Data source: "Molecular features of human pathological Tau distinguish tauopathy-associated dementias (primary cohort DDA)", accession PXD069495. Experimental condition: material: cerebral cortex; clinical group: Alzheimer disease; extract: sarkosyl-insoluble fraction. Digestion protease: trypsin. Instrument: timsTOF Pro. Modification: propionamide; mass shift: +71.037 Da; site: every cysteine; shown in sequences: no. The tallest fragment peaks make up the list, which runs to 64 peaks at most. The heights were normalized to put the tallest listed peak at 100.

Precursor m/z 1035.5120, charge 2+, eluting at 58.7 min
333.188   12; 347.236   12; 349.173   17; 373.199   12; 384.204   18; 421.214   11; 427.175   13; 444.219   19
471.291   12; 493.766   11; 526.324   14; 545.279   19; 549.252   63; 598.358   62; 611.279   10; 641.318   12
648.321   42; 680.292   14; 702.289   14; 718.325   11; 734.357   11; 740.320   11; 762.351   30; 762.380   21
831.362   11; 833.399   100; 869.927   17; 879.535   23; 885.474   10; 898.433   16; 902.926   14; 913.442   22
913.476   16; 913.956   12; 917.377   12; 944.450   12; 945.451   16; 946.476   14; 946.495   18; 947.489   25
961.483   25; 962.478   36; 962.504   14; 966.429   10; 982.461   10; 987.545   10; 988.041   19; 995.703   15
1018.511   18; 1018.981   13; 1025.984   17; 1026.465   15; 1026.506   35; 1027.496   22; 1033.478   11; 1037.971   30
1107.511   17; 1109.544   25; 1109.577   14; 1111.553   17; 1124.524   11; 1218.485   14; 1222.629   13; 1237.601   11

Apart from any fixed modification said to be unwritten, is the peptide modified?
No.

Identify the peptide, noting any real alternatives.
{"FVSQTNGNLYIANVEASDK": "secure"}

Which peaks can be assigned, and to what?
349.173 y3; 444.219 b4-H2O; 545.279 b5-H2O; 549.252 y5; 648.321 y6; 734.357 b7; 762.351 y7; 831.362 b8-NH3; 833.399 y8; 944.450 b9-NH3; 946.476 y9; 961.483 b9; 1026.506 prec-H2O(2+); 1107.511 b10-NH3; 1109.544 y10; 1124.524 b10; 1222.629 y11; 1237.601 b11

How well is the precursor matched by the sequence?
The calculated value is m/z 1035.5106, and the resulting error is +1.4 ppm.

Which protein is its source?
Contactin-1 (CNTN1, Q12860), residues 188 to 206.

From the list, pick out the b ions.
b7, b9, b10 and b11.

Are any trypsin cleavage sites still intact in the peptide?
No, none.